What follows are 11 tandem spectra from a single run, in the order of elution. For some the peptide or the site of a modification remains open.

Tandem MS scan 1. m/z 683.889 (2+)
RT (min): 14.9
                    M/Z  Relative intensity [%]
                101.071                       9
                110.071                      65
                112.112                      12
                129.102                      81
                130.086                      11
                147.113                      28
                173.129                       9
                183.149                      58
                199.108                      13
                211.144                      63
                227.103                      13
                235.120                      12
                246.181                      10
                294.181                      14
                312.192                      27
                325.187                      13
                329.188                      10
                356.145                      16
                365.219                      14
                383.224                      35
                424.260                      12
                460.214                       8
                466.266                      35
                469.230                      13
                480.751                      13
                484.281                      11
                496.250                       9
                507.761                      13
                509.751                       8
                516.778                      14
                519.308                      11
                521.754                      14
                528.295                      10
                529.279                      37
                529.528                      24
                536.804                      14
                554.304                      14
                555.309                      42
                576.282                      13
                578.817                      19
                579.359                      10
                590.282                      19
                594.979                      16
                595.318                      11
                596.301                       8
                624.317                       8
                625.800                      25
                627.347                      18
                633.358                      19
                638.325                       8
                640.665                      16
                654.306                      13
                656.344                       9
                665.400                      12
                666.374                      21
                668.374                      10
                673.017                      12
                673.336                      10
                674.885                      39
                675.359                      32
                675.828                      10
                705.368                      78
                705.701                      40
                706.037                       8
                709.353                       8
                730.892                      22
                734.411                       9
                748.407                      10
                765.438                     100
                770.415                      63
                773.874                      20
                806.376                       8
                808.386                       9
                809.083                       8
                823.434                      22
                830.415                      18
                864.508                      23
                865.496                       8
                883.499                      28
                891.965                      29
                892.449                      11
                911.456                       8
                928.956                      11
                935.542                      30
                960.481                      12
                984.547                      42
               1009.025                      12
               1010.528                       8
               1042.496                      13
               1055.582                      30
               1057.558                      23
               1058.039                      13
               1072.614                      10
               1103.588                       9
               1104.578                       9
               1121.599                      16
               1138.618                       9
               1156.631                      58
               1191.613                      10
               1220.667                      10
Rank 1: [Delta:H(2)C(2)]-LATATIHNTTAVK
P(correct): 40%
Lower-ranked matches: anything else, 60%
Annotation: 147.113 [y1] | 246.181 [y2] | 519.308 [y5] | 633.358 [y6] | 770.415 [y7] | 883.499 [y8] | 984.547 [y9] | 1055.582 [y10] | 528.295 [y10^2+] | 1156.631 [y11] | 578.817 [y11^2+] | 211.144 [b2] | 312.192 [b3] | 383.224 [b4] | 484.281 [b5] | 734.411 [b7] | 1121.599 [b11] | 1220.667 [b12] | 129.102 [y1-H2O] | 130.086 [y1-NH3] | 865.496 [y8-H2O] | 1138.618 [y11-H2O] | 294.181 [b3-H2O] | 365.219 [b4-H2O] | 466.266 [b5-H2O] | 516.778 [b10-H2O^2+] | 1103.588 [b11-H2O] | 1104.578 [b11-NH3] | 112.112 [a1] | 183.149 [a2] | 674.885 [precursor-H2O^2+] | 110.071 [immonium H]

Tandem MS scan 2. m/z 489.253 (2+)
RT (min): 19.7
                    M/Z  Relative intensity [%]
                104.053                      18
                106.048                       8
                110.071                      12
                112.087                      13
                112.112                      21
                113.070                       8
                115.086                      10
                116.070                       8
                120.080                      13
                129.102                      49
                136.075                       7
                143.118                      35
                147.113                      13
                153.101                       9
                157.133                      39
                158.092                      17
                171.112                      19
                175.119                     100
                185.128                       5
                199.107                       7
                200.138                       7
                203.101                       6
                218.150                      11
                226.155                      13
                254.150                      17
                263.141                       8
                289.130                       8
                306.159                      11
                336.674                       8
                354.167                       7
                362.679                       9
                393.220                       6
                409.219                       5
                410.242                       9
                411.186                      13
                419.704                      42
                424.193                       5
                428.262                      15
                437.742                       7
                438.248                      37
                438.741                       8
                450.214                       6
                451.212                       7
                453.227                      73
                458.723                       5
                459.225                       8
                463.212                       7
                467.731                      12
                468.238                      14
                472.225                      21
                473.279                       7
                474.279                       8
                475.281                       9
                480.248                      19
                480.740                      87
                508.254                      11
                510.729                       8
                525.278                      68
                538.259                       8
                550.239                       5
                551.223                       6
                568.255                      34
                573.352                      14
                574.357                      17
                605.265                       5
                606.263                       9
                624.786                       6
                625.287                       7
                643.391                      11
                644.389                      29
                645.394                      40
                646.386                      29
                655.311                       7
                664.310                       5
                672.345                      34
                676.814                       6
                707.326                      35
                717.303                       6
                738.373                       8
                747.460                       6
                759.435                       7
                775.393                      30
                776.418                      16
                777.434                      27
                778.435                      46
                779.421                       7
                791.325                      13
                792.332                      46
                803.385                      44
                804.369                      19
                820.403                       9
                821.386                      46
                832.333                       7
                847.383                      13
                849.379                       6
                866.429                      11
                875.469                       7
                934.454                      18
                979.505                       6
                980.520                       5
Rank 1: [Delta:H(2)C(2)]-LNRDFMR
P(correct): 80%
Lower-ranked matches: anything else, 20%
Annotation: 175.119 [y1] | 306.159 [y2] | 453.227 [y3] | 568.255 [y4] | 362.679 [y5^2+] | 419.704 [y6^2+] | 254.150 [b2] | 525.278 [b4] | 263.141 [b4^2+] | 672.345 [b5] | 336.674 [b5^2+] | 803.385 [b6] | 158.092 [y1-NH3] | 289.130 [y2-NH3] | 550.239 [y4-H2O] | 551.223 [y4-NH3] | 707.326 [y5-NH3] | 354.167 [y5-NH3^2+] | 411.186 [y6-NH3^2+] | 393.220 [b3-NH3] | 508.254 [b4-NH3] | 112.112 [a1] | 226.155 [a2] | 775.393 [a6] | 480.248 [precursor-H2O^2+] | 480.740 [precursor-NH3^2+] | 104.053 [immonium M] | 112.087 [immonium R-NH3] | 120.080 [immonium F]

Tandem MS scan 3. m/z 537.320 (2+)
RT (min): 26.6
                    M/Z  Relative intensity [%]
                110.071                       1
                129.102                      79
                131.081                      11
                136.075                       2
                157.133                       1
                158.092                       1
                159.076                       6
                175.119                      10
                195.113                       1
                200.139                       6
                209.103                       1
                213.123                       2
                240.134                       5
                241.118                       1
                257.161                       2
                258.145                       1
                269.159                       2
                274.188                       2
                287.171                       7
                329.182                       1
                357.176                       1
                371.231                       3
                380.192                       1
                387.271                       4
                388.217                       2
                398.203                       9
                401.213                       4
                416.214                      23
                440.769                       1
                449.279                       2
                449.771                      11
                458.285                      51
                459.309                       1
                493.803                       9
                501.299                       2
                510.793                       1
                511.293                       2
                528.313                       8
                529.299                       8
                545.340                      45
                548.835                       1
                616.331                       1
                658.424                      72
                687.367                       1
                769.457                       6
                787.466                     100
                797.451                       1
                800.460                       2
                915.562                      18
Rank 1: SAKELSALVR
P(correct): 99%
Source protein: Large ribosomal subunit protein uL29 (rpmC, B2UMT1)
Location: 14-23
Annotation: 175.119 [y1] | 274.188 [y2] | 387.271 [y3] | 545.340 [y5] | 658.424 [y6] | 787.466 [y7] | 915.562 [y8] | 458.285 [y8^2+] | 493.803 [y9^2+] | 159.076 [b2] | 287.171 [b3] | 416.214 [b4] | 529.299 [b5] | 616.331 [b6] | 687.367 [b7] | 158.092 [y1-NH3] | 257.161 [y2-NH3] | 769.457 [y7-H2O] | 449.279 [y8-H2O^2+] | 449.771 [y8-NH3^2+] | 269.159 [b3-H2O] | 398.203 [b4-H2O] | 511.293 [b5-H2O] | 131.081 [a2] | 388.217 [a4] | 501.299 [a5] | 528.313 [precursor-H2O^2+] | 200.139 [internal AK] | 240.134 [internal KE-H2O] | 258.145 [internal KE] | 329.182 [internal AKE] | 371.231 [internal KEL]

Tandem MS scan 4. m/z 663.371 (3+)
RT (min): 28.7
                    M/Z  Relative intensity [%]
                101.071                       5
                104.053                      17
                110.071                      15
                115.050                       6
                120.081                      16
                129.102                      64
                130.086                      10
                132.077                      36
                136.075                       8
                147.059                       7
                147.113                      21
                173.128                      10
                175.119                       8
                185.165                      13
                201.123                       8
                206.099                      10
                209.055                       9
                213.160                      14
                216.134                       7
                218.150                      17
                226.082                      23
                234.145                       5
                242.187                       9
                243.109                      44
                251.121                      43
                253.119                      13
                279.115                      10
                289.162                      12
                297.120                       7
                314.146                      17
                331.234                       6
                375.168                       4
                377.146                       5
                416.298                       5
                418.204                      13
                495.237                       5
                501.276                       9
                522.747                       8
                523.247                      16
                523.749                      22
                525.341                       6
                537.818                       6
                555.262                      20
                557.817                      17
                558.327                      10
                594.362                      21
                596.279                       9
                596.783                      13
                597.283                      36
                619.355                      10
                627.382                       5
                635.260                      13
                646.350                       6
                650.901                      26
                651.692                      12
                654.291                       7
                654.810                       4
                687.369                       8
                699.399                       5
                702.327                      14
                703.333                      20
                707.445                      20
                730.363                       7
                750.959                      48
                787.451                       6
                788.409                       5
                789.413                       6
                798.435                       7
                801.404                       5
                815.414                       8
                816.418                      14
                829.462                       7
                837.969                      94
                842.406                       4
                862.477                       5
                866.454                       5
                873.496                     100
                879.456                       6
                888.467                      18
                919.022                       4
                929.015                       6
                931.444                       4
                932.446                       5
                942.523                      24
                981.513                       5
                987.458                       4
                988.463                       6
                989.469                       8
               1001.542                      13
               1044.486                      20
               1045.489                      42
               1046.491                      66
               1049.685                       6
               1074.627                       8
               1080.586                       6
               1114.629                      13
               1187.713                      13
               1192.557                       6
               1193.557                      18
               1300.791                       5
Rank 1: ANQACSLILNGRITTTLAK
P(correct): 99%
Source protein: Large ribosomal subunit protein bL17 (rplQ, B2UL54)
Location: 22-40
Annotation: 147.113 [y1] | 218.150 [y2] | 331.234 [y3] | 1074.627 [y10] | 537.818 [y10^2+] | 1187.713 [y11] | 594.362 [y11^2+] | 1300.791 [y12] | 650.901 [y12^2+] | 707.445 [y13^2+] | 750.959 [y14^2+] | 314.146 [b3] | 129.102 [y1-H2O] | 130.086 [y1-NH3] | 201.123 [y2-NH3] | 829.462 [y16-NH3^2+] | 297.120 [b3-NH3] | 375.168 [internal ACSL] | 101.071 [immonium Q]

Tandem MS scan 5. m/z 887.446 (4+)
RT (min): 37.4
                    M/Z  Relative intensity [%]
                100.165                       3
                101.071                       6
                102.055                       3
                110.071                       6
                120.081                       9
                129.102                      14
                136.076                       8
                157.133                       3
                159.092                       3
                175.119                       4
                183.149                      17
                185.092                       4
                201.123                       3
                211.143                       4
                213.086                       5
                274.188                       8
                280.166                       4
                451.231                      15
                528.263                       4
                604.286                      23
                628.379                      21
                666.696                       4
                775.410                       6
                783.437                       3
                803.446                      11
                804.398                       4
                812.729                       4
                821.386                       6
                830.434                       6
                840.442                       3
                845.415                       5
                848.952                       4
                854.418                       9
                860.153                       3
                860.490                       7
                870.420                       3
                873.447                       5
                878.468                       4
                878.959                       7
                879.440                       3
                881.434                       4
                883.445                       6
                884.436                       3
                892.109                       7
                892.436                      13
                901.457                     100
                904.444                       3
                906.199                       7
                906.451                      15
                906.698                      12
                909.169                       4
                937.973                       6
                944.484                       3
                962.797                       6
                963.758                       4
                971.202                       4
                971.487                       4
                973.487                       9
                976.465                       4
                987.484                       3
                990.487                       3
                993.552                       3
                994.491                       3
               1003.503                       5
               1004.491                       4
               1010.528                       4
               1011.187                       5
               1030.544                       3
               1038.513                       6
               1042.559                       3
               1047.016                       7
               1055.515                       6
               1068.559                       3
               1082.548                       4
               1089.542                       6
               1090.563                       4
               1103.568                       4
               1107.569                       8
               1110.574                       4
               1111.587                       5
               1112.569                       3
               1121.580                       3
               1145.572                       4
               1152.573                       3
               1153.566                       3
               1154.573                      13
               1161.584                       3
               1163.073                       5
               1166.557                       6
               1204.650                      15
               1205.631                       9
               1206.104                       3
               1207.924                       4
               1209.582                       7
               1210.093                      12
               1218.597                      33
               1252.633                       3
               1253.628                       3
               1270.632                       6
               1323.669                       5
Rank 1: ETSLSPEHLIYPVFVHEGTGNQPIPSLPGC[Propionamide]TR
P(correct): 35%
Lower-ranked matches: anything else, 65%
Annotation: 175.119 [y1] | 604.286 [y5] | 804.398 [y7] | 901.457 [y8] | 451.231 [y8^2+] | 1111.587 [y10] | 1090.563 [y20^2+] | 1010.528 [y27^3+] | 994.491 [b9] | 1107.569 [b10] | 1270.632 [b11] | 1154.573 [b21^2+] | 1218.597 [b22^2+] | 812.729 [b22^3+] | 1323.669 [b24^2+] | 883.445 [y8-H2O] | 884.436 [y8-NH3] | 213.086 [b2-H2O] | 976.465 [b9-H2O] | 1089.542 [b10-H2O] | 1252.633 [b11-H2O] | 1145.572 [b21-H2O^2+] | 1209.582 [b22-H2O^2+] | 1210.093 [b22-NH3^2+] | 102.055 [a1] | 183.149 [internal PI-CO] | 185.092 [internal SP] | 201.123 [internal SL] | 211.143 [internal PI] | 101.071 [immonium Q] | 110.071 [immonium H] | 120.081 [immonium F] | 136.076 [immonium Y] | 1253.628 [b11-H2O isotope]

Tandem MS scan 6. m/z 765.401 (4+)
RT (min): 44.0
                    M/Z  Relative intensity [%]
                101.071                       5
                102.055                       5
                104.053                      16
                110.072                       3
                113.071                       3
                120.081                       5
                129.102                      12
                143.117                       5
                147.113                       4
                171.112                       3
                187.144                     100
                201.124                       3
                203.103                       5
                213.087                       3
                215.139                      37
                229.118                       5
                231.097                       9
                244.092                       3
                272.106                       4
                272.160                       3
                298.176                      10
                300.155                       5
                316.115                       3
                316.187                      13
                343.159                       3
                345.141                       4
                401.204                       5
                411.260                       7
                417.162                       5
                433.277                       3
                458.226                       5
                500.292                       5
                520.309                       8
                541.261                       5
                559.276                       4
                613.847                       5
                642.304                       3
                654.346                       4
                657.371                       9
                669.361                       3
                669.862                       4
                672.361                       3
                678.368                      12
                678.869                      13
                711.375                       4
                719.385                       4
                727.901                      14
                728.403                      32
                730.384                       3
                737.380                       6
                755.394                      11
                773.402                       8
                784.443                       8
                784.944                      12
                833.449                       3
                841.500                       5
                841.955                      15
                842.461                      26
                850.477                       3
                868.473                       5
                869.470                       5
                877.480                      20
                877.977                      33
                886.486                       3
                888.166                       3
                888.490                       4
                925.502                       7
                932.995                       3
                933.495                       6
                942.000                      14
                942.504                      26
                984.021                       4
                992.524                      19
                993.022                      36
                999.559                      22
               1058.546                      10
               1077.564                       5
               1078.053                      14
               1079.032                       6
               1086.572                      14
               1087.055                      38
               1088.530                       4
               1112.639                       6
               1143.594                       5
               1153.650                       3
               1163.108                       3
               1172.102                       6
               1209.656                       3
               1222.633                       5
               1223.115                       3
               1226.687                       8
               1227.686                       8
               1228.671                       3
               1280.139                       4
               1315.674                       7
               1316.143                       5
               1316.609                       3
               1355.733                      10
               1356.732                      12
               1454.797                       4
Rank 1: unidentified

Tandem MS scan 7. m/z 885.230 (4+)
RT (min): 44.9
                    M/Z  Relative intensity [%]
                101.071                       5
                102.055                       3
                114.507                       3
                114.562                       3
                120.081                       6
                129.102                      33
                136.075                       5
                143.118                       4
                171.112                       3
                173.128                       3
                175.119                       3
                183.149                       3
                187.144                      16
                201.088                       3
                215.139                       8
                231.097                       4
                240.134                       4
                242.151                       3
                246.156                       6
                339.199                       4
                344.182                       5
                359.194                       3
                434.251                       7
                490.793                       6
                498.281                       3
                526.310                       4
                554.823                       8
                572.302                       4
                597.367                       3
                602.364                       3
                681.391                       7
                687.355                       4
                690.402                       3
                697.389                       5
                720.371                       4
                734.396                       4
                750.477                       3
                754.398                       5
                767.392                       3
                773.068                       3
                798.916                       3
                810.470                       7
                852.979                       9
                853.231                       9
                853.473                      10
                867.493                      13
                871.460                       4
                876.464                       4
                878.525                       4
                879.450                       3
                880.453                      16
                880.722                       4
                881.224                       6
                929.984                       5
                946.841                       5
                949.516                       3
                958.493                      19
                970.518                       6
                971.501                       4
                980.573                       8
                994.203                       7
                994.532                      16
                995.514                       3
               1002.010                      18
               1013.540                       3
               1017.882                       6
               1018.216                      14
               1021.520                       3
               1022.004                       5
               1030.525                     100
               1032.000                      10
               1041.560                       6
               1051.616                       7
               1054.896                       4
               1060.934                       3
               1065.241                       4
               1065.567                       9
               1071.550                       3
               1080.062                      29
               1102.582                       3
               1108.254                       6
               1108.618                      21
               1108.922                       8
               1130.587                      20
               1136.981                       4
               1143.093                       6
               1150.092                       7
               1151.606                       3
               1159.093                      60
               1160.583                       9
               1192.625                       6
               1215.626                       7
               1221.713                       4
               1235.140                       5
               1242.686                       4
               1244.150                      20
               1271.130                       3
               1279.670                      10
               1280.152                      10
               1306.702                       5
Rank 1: TEKPIQLGLAGLGTVGSGVYETLC[Propionamide]RNHALLEAR
P(correct): 60%
Lower-ranked matches: anything else, 40%
Annotation: 175.119 [y1] | 246.156 [y2] | 734.396 [y12^2+] | 798.916 [y13^2+] | 880.453 [y14^2+] | 929.984 [y15^2+] | 958.493 [y16^2+] | 1002.010 [y17^2+] | 1030.525 [y18^2+] | 687.355 [y18^3+] | 1080.062 [y19^2+] | 720.371 [y19^3+] | 1130.587 [y20^2+] | 1159.093 [y21^2+] | 773.068 [y21^3+] | 1215.626 [y22^2+] | 1244.150 [y23^2+] | 1279.670 [y24^2+] | 231.097 [b2] | 359.194 [b3] | 697.389 [b6] | 810.470 [b7] | 867.493 [b8] | 434.251 [b8^2+] | 980.573 [b9] | 490.793 [b9^2+] | 1051.616 [b10] | 526.310 [b10^2+] | 554.823 [b11^2+] | 1221.713 [b12] | 690.402 [b14^2+] | 1021.520 [y18-H2O^2+] | 1022.004 [y18-NH3^2+] | 1071.550 [y19-NH3^2+] | 1150.092 [y21-H2O^2+] | 1235.140 [y23-H2O^2+] | 1271.130 [y24-NH3^2+] | 602.364 [b12-H2O^2+] | 681.391 [b14-H2O^2+] | 880.722 [precursor-H2O^4+] | 143.118 [internal LG-CO] | 171.112 [internal LG] | 187.144 [internal TL-CO] | 201.088 [internal EA] | 215.139 [internal TL] | 242.151 [internal IQ] | 344.182 [internal ETL] | 101.071 [immonium Q] | 102.055 [immonium E] | 136.075 [immonium Y]

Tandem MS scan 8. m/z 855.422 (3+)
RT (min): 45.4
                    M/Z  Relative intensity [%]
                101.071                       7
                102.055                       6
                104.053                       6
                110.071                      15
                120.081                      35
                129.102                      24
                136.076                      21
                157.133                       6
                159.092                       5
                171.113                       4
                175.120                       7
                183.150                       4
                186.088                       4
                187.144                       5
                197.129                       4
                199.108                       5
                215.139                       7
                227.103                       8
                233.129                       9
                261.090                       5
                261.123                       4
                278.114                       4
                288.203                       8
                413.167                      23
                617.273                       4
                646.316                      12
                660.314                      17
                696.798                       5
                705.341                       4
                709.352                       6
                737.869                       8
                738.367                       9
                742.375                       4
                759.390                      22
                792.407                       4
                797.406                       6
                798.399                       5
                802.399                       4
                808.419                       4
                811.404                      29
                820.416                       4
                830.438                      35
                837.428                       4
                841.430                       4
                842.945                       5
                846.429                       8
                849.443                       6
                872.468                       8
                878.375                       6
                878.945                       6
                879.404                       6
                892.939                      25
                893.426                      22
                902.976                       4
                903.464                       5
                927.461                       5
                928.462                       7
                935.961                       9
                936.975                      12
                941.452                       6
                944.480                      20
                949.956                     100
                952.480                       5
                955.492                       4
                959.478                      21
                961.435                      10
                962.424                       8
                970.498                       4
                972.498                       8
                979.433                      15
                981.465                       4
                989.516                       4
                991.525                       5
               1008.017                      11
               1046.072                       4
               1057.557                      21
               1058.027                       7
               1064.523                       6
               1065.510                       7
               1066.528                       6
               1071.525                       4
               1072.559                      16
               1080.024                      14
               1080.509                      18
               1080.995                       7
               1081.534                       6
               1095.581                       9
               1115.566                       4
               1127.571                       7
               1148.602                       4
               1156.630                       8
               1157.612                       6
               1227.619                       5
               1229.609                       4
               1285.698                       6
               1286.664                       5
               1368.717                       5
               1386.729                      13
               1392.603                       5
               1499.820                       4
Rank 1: SSYHAANFTPEADVLEAINEDLR isolated at M+2
P(correct): 90%
Source protein: Lipoyl synthase (lipA, B2UR33)
Location: 285-307
Annotation: 175.120 [y1] | 288.203 [y2] | 646.316 [y5] | 759.390 [y6] | 830.438 [y7] | 959.478 [y8] | 1072.559 [y9] | 1286.664 [y11] | 792.407 [y14^2+] | 617.273 [b6] | 878.375 [b8] | 979.433 [b9] | 1080.509 [b20^2+] | 742.375 [y6-NH3] | 941.452 [y8-H2O] | 961.435 [b9-H2O] | 949.956 [b18-H2O^2+] | 413.167 [internal PEAD] | 102.055 [immonium E] | 110.071 [immonium H] | 120.081 [immonium F] | 136.076 [immonium Y]

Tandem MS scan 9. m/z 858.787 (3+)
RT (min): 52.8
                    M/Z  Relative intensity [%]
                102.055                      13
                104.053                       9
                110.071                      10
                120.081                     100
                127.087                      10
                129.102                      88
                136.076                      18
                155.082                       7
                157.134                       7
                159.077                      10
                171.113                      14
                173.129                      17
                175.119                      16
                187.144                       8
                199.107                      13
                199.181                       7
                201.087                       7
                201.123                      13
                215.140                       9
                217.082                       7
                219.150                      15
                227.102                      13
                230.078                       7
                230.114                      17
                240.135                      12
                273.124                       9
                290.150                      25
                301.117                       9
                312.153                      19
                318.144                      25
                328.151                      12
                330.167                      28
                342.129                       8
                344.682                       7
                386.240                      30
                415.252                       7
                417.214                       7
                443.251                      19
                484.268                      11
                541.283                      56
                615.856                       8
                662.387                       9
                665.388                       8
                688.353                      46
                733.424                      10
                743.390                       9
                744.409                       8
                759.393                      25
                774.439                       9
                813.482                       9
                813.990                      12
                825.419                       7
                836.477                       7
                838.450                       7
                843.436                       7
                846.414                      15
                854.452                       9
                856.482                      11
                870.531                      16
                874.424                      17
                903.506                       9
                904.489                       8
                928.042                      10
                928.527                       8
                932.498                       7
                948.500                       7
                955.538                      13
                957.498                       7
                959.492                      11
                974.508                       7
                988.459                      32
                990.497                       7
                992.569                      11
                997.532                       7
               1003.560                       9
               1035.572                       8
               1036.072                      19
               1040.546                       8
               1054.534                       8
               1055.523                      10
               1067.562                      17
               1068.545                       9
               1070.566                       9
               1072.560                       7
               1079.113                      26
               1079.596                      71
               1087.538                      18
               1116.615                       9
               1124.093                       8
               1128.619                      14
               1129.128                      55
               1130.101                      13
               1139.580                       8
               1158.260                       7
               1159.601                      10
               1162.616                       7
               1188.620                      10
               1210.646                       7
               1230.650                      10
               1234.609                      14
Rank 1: TPELSLDSIMQKASILCDEIPAAK isolated at M+1
P(correct): 75%
Lower-ranked matches: TPELSLDSIMQ[Deamidated]KASILCDEIPAAK, 15%
Source protein: Transporter, hydrophobe/amphiphile efflux-1 (HAE1) family (Amuc_2030, B2UP69)
Location: 633-656
Annotation, taking the likeliest candidate: 386.240 [y4] | 743.390 [y7] | 846.414 [y8] | 959.492 [y9] | 1072.560 [y10] | 1159.601 [y11] | 1230.650 [y12] | 199.107 [b2] | 328.151 [b3] | 1087.538 [b10] | 129.102 [y1-H2O] | 201.123 [y2-NH3] | 171.113 [a2] | 102.055 [immonium E] | 104.053 [immonium M]

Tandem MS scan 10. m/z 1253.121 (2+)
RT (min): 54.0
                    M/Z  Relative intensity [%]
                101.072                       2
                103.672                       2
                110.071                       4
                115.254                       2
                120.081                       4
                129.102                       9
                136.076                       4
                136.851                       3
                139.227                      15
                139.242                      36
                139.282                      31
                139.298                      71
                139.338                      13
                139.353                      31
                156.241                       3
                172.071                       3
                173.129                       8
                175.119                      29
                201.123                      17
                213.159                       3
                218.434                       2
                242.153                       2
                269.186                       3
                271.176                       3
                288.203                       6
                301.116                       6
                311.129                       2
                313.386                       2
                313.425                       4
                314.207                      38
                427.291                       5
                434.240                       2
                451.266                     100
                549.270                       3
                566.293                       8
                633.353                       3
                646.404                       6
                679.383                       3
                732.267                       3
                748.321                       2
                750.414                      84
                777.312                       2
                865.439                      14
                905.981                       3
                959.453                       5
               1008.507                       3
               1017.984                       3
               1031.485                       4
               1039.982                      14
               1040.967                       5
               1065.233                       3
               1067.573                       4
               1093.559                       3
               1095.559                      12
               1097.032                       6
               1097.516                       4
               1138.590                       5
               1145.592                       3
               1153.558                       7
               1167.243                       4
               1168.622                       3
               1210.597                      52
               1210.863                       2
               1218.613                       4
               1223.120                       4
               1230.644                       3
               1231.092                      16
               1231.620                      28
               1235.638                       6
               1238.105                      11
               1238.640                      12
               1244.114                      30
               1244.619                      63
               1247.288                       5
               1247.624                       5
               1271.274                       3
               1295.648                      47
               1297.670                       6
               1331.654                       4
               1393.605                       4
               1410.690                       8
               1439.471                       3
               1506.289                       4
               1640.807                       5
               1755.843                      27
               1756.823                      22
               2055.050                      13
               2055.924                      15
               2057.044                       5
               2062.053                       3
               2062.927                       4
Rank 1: SIIIPSVSFEDTTVEDAIDYLR plus a sodium ion in place of a proton (+21.982 Da), site not determined
P(correct): 90%
Source protein: Type II and III secretion system protein (Amuc_1098, B2UR39)
Location: 289-310
Annotation: 175.119 [y1] | 288.203 [y2] | 451.266 [y3] | 566.293 [y4] | 679.383 [y5] | 750.414 [y6] | 865.439 [y7] | 1093.559 [y9] | 1295.648 [y11] | 1410.690 [y12] | 1039.982 [y18^2+] | 201.123 [b2] | 314.207 [b3] | 427.291 [b4] | 1095.559 [b10] | 1210.597 [b11] | 1640.807 [b15] | 1755.843 [b16] | 271.176 [y2-NH3] | 434.240 [y3-NH3] | 549.270 [y4-NH3] | 173.129 [a2] | 1067.573 [a10] | 1244.114 [precursor-H2O^2+] | 1244.619 [precursor-NH3^2+] | 120.081 [immonium F] | 136.076 [immonium Y]

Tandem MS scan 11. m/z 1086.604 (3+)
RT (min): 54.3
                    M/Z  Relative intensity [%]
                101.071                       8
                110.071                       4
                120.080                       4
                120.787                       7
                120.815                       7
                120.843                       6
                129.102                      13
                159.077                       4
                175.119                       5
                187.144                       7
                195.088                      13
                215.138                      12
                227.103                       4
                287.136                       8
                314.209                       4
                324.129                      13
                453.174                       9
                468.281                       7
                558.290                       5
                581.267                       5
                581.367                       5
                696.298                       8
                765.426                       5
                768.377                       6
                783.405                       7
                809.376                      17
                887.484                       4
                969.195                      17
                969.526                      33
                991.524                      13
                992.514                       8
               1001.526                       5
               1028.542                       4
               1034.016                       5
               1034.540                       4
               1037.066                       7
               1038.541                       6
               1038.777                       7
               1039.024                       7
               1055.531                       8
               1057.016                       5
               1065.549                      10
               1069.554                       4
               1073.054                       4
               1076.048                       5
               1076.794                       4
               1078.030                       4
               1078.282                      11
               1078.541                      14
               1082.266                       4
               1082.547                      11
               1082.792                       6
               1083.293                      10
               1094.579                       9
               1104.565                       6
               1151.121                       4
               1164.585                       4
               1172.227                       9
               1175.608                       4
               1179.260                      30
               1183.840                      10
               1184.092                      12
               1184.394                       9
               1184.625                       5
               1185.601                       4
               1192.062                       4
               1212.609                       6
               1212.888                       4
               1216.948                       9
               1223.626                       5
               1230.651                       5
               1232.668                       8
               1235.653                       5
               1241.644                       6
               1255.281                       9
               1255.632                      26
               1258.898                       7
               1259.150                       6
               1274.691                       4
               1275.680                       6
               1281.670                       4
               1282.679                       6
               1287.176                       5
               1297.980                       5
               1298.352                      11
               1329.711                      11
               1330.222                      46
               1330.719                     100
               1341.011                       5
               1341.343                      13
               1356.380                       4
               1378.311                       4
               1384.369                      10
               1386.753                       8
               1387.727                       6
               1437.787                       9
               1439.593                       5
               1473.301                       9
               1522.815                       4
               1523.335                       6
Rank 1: TLVATLPVYLNALTGMGVHVVTVN[Deamidated]DYLARR
P(correct): 30%
Lower-ranked matches: anything else, 70%
Annotation: 175.119 [y1] | 1001.526 [y18^2+] | 1037.066 [y19^2+] | 1281.670 [y23^2+] | 1330.222 [y24^2+] | 1386.753 [y25^2+] | 215.138 [b2] | 314.209 [b3] | 992.514 [y18-H2O^2+] | 1028.542 [y19-NH3^2+] | 1223.626 [y22-NH3^2+] | 468.281 [b5-H2O] | 581.367 [b6-H2O] | 187.144 [a2] | 110.071 [immonium H] | 1330.719 [y24^2+ isotope]

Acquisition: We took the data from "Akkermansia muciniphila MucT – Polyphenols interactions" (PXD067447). Species: Akkermansia muciniphila ATCC BAA-835. Experimental condition: strain: MucT (ATCC BAA-835); material: cells; medium: basal medium; treatment: vehicle control; time: 21 h. Proteins were proteolysed with trypsin. Instrument: Orbitrap Exploris 480 (fragmentation by HCD).